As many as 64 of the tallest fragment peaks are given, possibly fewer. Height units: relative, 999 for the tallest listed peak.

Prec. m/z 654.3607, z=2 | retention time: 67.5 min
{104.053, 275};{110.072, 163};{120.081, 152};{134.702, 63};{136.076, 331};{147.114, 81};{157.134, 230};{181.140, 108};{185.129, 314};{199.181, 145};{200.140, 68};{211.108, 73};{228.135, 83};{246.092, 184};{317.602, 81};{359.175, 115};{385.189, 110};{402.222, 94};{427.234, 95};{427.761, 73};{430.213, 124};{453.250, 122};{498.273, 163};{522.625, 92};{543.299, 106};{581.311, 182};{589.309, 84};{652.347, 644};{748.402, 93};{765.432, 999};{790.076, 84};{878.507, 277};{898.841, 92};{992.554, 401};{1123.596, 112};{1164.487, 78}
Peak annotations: 765.432 [y7], 652.347 [y6], 992.554 [y9], 185.129 [b2], 878.507 [y8], 104.053 [immonium M], 157.134 [a2], 246.092 [internal MN], 581.311 [y5], 430.213 [b4], 453.250 [y4], 359.175 [internal MNI], 1123.596 [y10], 181.140 [y1], 543.299 [b5], 748.402 [y7-NH3], 589.309 [y11-NH3²⁺], 228.135 [internal NI], 200.140 [internal NI-CO]
Best match: LAMNILAQNASR[Label:13C(6)] [0.90]
Elemental formula: C48[13C]6H96N18O17S
Calculated monoisotopic mass: 1306.7123 Da
Precursor error: -4.2 ppm
Backbone bonds with an ion: 8 of 11
Neutral mass: 1306.707 Da

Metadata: This sample is of Homo sapiens origin. Sample details: strain: SNU-1; material: cells; health: stomach cancer; fraction: fraction 7. The peptides result from digestion with trypsin. Acquisition: HCD on Q Exactive.